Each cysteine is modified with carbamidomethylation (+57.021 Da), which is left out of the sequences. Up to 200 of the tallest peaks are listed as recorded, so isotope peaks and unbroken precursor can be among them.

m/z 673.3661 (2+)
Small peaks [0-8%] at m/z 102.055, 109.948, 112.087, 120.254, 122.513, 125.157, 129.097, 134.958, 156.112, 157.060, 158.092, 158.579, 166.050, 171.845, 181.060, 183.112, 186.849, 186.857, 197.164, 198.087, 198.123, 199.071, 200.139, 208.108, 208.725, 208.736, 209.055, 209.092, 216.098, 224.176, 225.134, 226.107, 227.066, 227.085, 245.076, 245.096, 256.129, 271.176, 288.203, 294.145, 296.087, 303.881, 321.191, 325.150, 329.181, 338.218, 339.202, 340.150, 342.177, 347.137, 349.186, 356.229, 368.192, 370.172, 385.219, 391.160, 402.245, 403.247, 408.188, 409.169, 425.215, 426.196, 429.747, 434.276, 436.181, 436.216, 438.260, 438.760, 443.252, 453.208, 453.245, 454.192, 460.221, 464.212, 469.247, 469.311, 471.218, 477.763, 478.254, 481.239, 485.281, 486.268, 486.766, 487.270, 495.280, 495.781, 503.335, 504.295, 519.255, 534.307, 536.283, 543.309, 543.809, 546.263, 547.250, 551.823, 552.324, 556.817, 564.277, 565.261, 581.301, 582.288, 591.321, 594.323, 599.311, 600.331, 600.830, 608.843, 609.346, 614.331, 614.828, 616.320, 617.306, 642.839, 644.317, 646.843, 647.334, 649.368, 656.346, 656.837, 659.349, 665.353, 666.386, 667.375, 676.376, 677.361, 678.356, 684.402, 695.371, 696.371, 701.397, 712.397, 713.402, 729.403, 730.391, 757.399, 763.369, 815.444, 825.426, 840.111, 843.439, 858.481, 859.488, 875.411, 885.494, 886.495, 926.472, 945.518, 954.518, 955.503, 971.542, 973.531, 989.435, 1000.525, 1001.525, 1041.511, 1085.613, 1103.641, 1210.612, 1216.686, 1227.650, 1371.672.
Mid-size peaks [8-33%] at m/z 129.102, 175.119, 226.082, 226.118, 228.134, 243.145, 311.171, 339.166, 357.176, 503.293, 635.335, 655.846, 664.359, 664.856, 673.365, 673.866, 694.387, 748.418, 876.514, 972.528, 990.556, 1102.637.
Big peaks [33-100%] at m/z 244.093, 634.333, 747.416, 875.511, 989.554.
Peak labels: y1 175.119; y2 288.203; y3 402.245; y4 503.293; y5 634.333; y6 747.416; y7 875.511; y7^2+ 438.260; y8 989.554; y8^2+ 495.280; y9 1102.637; y9^2+ 551.823; y10 1216.686; y10^2+ 608.843; b2 244.093; b3 357.176; b4 471.218; b5 599.311; b6 712.397; b7 843.439; y1-NH3 158.092; y2-NH3 271.176; y3-NH3 385.219; y4-H2O 485.281; y4-NH3 486.268; y5-H2O 616.320; y5-NH3 617.306; y6-H2O 729.403; y6-NH3 730.391; y7-NH3 858.481; y7-NH3^2+ 429.747; y8-H2O 971.542; y8-NH3 972.528; y8-NH3^2+ 486.766; y9-NH3 1085.613; y9-NH3^2+ 543.309; y10-NH3^2+ 600.331; b2-H2O 226.082; b2-NH3 227.066; b3-H2O 339.166; b3-NH3 340.150; b4-H2O 453.208; b4-NH3 454.192; b5-H2O 581.301; b5-NH3 582.288; b6-H2O 694.387; b6-NH3 695.371; b7-H2O 825.426; b8-H2O 926.472; b9-NH3 1041.511; a1 102.055; a2 216.098; a3 329.181; a6 684.402; a7 815.444; p-H2O^2+ 664.359; p^2+ 673.365; internal NL-CO 200.139; internal NL 228.134; internal NK 243.145; internal NLN 342.177; internal MTN 347.137; internal LNK 356.229; internal LMTN 460.221; internal LNKL 469.311; internal NKLM 487.270; immonium R-NH3 112.087; b2 isotope 245.096; y3 isotope 403.247; y7^2+ isotope 438.760; y8^2+ isotope 495.781; y4 isotope 504.295; y9-NH3^2+ isotope 543.809; y9^2+ isotope 552.324; y10-NH3^2+ isotope 600.830; y10^2+ isotope 609.346; y5 isotope 635.335; p-H2O^2+ isotope 664.856; p-H2O^2+ 2nd isotope 665.353; p^2+ isotope 673.866; b6-NH3 isotope 696.371; b6 isotope 713.402; y6 isotope 748.418; y7-NH3 isotope 859.488; y7 isotope 876.514; y8-NH3 isotope 973.531; y8 isotope 990.556; y9 isotope 1103.641
Peptide: ENLNKLMTNLR
Probability: 0.99
Calculated mass: 1344.7184 Da
Share of listed intensity explained: 80%
Order not fixed by the main ion series: none

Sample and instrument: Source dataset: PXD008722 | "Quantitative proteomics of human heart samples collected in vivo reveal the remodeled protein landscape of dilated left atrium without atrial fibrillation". The sample was taken from Homo sapiens. Sample details: material: right atrium biopsy; clinical group: mitral valve regurgitation; fraction: 2. Cleaved with trypsin. The instrument in this experiment was Q Exactive; ions were fragmented by HCD.